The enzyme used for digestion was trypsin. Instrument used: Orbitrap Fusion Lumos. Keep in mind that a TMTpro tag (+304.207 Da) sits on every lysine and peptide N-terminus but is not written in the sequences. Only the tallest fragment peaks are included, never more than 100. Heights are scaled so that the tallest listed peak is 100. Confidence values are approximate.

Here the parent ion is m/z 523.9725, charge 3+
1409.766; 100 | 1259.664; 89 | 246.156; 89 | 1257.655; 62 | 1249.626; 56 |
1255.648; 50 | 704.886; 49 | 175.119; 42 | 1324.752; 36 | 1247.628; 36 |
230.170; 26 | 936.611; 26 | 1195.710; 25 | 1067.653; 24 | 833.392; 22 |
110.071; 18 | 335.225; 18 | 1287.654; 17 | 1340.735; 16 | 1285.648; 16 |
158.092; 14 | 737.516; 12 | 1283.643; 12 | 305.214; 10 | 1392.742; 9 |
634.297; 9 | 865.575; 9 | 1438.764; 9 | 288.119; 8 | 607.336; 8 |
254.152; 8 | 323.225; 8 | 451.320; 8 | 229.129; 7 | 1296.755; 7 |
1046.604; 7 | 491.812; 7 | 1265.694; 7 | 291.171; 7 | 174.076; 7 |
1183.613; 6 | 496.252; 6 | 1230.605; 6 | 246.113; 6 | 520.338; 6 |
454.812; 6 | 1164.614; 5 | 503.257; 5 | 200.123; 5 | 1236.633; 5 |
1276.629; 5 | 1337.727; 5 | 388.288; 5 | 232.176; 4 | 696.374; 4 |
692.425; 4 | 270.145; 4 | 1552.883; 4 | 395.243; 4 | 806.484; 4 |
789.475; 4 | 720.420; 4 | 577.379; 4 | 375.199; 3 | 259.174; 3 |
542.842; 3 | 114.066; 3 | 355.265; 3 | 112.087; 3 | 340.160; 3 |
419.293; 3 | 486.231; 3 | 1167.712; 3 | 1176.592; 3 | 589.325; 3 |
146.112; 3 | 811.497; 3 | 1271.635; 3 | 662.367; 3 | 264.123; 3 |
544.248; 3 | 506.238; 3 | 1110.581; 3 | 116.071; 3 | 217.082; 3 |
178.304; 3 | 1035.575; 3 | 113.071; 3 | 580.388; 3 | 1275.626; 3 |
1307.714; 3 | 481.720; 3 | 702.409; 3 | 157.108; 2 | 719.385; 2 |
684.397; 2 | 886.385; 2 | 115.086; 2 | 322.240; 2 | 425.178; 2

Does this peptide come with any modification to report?
No, there is none to report.

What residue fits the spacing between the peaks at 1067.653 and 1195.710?
The gap comes to 128.057. The residue that fits is glutamine (Q), residue mass 128.059.

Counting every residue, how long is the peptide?
8 amino acid residues.

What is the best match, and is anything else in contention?
1) KQAMQEAR [0.99]

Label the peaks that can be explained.
y1: 175.119
y2: 246.156
y3: 375.199
y4: 503.257
y5: 634.297
y7: 833.392
b1: 737.516
b2: 865.575
b3: 936.611
b4: 1067.653
b5: 1195.710
b6: 1324.752
y1-H2O: 157.108
y1-NH3: 158.092
y2-NH3: 229.129
y4-NH3: 486.231
a5: 1167.712
a6: 1296.755
immonium R-NH3: 112.087
cleaved tag: 305.214